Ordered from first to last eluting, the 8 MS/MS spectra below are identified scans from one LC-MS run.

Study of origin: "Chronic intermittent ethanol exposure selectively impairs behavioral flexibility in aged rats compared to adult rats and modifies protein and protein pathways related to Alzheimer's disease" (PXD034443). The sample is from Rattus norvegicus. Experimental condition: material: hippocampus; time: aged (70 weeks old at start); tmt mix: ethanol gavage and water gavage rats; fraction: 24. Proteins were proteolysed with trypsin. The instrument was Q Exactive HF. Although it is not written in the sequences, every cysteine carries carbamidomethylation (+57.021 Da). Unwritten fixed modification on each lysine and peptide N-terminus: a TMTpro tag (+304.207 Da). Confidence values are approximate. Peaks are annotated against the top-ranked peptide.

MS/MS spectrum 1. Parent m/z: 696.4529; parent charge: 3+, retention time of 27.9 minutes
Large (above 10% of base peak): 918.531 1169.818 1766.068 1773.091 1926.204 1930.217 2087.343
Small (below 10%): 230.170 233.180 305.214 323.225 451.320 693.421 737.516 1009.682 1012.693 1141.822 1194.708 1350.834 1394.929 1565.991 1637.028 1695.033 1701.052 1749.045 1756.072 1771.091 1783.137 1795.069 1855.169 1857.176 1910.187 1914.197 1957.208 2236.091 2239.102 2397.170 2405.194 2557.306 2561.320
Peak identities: 451.320 (y(1) +K); 693.421 (y(4) +GNA); 918.531 (y(7) +PGA); 1350.834 (y(8) +K); 737.516 (b(1) +K); 1169.818 (b(2) +K); 1394.929 (b(5) +PGA); 1565.991 (b(7) +GN); 1637.028 (b(8) +A); 1141.822 (a(2)); 2087.343 (parent); 305.214 (tag ion)
Best match: KKPGAGNAK
Confidence: 90%
Precursor mass error: -0.0 ppm
Explained intensity: 30%
Backbone bonds with an ion: 5 of 8
Order taken from the database: P3-A5, G6-N7

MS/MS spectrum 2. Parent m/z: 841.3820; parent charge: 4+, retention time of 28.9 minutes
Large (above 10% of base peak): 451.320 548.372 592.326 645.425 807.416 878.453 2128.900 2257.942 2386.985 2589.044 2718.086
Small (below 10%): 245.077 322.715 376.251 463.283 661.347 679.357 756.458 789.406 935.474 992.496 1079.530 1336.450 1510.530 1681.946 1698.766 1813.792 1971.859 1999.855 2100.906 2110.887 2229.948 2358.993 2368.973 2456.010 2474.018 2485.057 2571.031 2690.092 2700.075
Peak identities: 451.320 (y(1) +K); 548.372 (y(2) +P); 645.425 (y(3) +P); 2485.057 (y(20)); 376.251 (b(1) +A); 463.283 (b(2) +S); 592.326 (b(3) +E); 679.357 (b(4) +S); 807.416 (b(5) +Q); 878.453 (b(6) +A); 935.474 (b(7) +G); 992.496 (b(8) +G); 1079.530 (b(9) +S); 1698.766 (b(14)); 1813.792 (b(15) +D); 1999.855 (b(17) +GE); 2128.900 (b(18) +E); 2257.942 (b(19) +E); 2386.985 (b(20) +E); 2474.018 (b(21) +S); 2589.044 (b(22) +D); 2718.086 (b(23) +E); 756.458 (y(4)-H2O); 661.347 (b(4)-H2O); 789.406 (b(5)-H2O); 2110.887 (b(18)-H2O); 2368.973 (b(20)-H2O); 2456.010 (b(21)-H2O); 2571.031 (b(22)-H2O); 2700.075 (b(23)-H2O); 1971.859 (a(17)); 2100.906 (a(18)); 2229.948 (a(19)); 2358.993 (a(20)); 2690.092 (a(23)); 245.077 (int(DE))
Best match: ASESQAGGSSSECRDGEEEESDEPPK
Confidence: 99%
Precursor mass error: +0.1 ppm
Explained intensity: 98%
Backbone bonds with an ion: 20 of 25
Order taken from the database: S10-R14, G16-E17

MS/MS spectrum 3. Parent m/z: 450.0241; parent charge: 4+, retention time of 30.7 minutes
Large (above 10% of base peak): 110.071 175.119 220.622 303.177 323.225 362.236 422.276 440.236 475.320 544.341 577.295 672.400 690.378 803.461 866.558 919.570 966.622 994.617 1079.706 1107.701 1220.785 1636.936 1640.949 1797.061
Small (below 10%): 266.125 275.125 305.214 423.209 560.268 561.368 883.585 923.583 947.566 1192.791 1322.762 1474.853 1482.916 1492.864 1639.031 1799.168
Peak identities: 175.119 (y(1) +R); 577.295 (y(5)); 690.378 (y(6) +I); 803.461 (y(7) +L); 994.617 (b(3) +KQE); 1107.701 (b(4) +L); 1220.785 (b(5) +I); 560.268 (y(5)-NH3); 966.622 (a(3)); 1079.706 (a(4)); 1192.791 (a(5)); 1797.061 (parent); 305.214 (tag ion)
Best match: KQELIDSISR
Confidence: 90%
Precursor mass error: +1.1 ppm
Explained intensity: 48%
Backbone bonds with an ion: 4 of 9
Order taken from the database: K1-E3, D6-S9

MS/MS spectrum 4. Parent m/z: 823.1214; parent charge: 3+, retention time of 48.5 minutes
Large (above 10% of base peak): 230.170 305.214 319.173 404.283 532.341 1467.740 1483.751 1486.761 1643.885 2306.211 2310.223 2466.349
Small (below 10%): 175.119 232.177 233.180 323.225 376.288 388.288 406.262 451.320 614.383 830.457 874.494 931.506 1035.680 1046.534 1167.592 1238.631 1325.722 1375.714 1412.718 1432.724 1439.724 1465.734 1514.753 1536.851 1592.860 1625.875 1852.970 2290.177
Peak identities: 451.320 (y(1) +K); 614.383 (y(2) +Y); 830.457 (y(4) +SE); 931.506 (y(5) +T); 1046.534 (y(6) +D); 404.283 (b(1) +V); 532.341 (b(2) +Q); 874.494 (b(5) +IND); 1536.851 (b(8) +KDD); 376.288 (a(1)); 305.214 (tag ion)
Best match: VQINDKDDTSEYK
Confidence: 90%
Precursor mass error: +0.0 ppm
Explained intensity: 16%
Backbone bonds with an ion: 8 of 12
Order taken from the database: I3-D5, K6-D7, S10-E11

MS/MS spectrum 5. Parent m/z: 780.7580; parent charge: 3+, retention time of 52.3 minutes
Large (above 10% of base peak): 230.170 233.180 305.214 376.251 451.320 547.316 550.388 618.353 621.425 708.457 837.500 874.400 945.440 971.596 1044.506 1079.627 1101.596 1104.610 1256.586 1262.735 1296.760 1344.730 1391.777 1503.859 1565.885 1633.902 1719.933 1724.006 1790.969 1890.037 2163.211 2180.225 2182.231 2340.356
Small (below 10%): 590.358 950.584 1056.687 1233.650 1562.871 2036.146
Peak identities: 874.400 (y(9)); 945.440 (y(10) +A); 1044.506 (y(11) +V); 1256.586 (y(13) +PD); 971.596 (b(6)); 1296.760 (b(9) +LPD); 305.214 (tag ion)
Best match: RPQTLALPDVAGGNGPETSR
Confidence: 90%
Precursor mass error: +0.2 ppm
Explained intensity: 12%
Backbone bonds with an ion: 5 of 19
Order taken from the database: R1-A6, P8-D9, G12-R20

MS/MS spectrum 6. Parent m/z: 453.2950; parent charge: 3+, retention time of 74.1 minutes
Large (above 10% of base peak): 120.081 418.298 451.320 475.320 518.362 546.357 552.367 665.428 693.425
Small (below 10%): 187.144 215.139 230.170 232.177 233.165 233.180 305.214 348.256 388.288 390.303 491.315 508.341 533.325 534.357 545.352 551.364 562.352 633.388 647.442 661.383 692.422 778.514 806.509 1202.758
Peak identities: 451.320 (y(1) +K); 552.367 (y(2) +T); 418.298 (b(1) +L); 475.320 (b(2) +G); 546.357 (b(3) +A); 693.425 (b(4) +F); 806.509 (b(5) +I); 534.357 (y(2)-H2O); 647.442 (y(3)-H2O); 390.303 (a(1)); 518.362 (a(3)); 665.428 (a(4)); 778.514 (a(5)); 187.144 (int(IT-CO)); 215.139 (int(IT)); 120.081 (immonium F); 305.214 (tag ion)
Best match: LGAFITK
Confidence: 99%
Precursor mass error: +0.4 ppm
Explained intensity: 93%
Backbone bonds with an ion: 6 of 6
Order taken from the database: none

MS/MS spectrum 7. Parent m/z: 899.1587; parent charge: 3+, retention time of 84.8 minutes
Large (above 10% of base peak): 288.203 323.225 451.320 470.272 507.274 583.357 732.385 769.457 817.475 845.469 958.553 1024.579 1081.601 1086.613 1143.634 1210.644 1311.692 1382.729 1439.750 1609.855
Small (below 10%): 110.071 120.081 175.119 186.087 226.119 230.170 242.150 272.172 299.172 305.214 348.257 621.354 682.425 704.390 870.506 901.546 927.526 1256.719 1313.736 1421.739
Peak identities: 175.119 (y(1) +R); 272.172 (y(2) +P); 470.272 (y(4) +PT); 583.357 (y(5) +L); 682.425 (y(6) +V); 769.457 (y(7) +S); 870.506 (y(8) +T); 927.526 (y(9) +G); 1024.579 (y(10) +P); 1081.601 (y(11) +G); 1210.644 (y(12) +E); 1311.692 (y(13) +T); 1382.729 (y(14) +A); 1439.750 (y(15) +G); 1609.855 (y(17) +GL); 507.274 (b(2) +SD); 732.385 (b(4) +PQ); 845.469 (b(5) +I); 958.553 (b(6) +L); 1086.613 (b(7) +Q); 1143.634 (b(8) +G); 1256.719 (b(9) +L); 1313.736 (b(10) +G); 1421.739 (y(15)-H2O); 704.390 (a(4)); 817.475 (a(5)); 186.087 (int(QG)); 226.119 (int(PQ)); 242.150 (int(QI)); 299.172 (int(LQG)); 305.214 (tag ion)
Best match: SDPQILQGLGATEGPGTSVLPTPR
Confidence: 99%
Precursor mass error: +1.1 ppm
Explained intensity: 90%
Backbone bonds with an ion: 20 of 23
Order taken from the database: S1-D2, P3-Q4, P21-T22

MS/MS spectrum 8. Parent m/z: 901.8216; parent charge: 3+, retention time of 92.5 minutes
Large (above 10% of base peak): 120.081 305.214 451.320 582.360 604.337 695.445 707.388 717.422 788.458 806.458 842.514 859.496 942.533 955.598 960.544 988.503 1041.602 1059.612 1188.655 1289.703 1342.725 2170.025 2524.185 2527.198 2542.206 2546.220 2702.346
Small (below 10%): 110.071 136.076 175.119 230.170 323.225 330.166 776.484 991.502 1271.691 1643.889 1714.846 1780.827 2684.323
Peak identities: 451.320 (y(1) +K); 582.360 (y(2) +M); 695.445 (y(3) +L); 842.514 (y(4) +F); 955.598 (y(5) +L); 604.337 (b(3) +NGQ); 717.422 (b(4) +L); 788.458 (b(5) +A); 859.496 (b(6) +A); 960.544 (b(7) +T); 1059.612 (b(8) +V); 1188.655 (b(9) +E); 1289.703 (b(10) +T); 942.533 (b(7)-H2O); 1041.602 (b(8)-H2O); 1271.691 (b(10)-H2O); 1342.725 (b(11)-H2O); 330.166 (int(TVE)); 120.081 (immonium F); 305.214 (tag ion)
Best match: NGQLAATVETAGDSELFLMK
Confidence: 99%
Precursor mass error: -0.6 ppm
Explained intensity: 59%
Backbone bonds with an ion: 13 of 19
Order taken from the database: N1-Q3, A11-E15